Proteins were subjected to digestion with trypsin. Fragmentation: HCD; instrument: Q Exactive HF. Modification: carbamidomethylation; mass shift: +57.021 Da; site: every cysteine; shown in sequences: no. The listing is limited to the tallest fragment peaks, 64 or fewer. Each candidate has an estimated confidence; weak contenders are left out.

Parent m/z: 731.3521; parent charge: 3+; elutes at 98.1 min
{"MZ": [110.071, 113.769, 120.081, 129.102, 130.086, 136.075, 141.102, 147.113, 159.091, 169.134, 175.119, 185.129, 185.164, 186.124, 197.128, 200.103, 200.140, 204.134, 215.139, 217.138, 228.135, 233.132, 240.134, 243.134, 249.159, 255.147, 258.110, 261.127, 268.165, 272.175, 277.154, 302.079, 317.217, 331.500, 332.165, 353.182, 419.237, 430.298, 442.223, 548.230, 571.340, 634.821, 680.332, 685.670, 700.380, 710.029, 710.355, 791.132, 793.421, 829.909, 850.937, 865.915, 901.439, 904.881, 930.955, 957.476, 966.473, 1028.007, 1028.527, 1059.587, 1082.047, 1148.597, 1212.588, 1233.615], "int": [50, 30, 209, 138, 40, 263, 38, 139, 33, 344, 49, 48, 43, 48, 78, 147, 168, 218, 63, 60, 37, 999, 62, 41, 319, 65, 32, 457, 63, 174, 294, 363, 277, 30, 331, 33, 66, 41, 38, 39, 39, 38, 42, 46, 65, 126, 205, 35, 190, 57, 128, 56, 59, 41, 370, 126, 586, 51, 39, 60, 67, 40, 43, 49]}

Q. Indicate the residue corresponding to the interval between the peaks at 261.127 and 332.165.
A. For a gap of 71.038, the match is alanine (A), with residue mass 71.037.

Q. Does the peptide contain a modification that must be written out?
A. Yes, as follows: oxidation on M1.

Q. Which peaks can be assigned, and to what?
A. 147.113 y1 +K | 204.134 y2 +G | 317.217 y3 +L | 430.298 y4 +I | 571.340 y10++ | 700.380 y12++ +EE | 793.421 y13++ +W | 850.937 y14++ +D | 930.955 y15++ +C | 966.473 y16++ +A | 261.127 b2 +M(ox)L | 332.165 b3 +A | 129.102 y1-H2O | 130.086 y1-NH3 | 186.124 y2-H2O | 957.476 y16-H2O++ | 197.128 b2-CH4SO | 268.165 b3-CH4SO | 233.132 a2 | 185.129 int(LA) | 215.139 int(EI-CO) | 243.134 int(EI) | 159.091 imm W

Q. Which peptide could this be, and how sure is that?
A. M(ox)LACDWEEIRPDMVILGK
Confidence: 90%
Not ruled out: none